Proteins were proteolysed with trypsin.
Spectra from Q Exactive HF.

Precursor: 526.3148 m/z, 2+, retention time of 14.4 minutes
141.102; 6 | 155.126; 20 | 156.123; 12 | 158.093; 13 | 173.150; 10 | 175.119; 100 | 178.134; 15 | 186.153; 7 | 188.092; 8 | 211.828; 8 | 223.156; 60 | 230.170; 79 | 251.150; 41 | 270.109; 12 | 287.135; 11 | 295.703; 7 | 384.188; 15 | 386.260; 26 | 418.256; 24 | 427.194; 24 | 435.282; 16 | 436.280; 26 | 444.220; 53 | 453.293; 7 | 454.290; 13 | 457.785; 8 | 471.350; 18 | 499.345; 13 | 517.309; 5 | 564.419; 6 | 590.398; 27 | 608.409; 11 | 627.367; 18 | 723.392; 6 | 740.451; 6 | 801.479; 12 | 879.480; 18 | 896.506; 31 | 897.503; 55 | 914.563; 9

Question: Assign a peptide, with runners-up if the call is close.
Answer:
- HLK(+229.16)PGDR - 0.95

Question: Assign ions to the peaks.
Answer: {"158.093": "y1-NH3", "175.119": "y1", "223.156": "a2", "230.170": "cleaved tag", "251.150": "b2", "270.109": "int. PGD", "427.194": "y4-NH3", "444.220": "y4", "457.785": "y6++", "471.350": "int. LK(+229.16)", "517.309": "precursor-H2O++", "590.398": "b3-H2O", "608.409": "b3", "627.367": "int. K(+229.16)PGD", "801.479": "y5", "914.563": "y6"}

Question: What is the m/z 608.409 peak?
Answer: m/z 608.409: b3, the first 3 residues (HLK), charge 1+.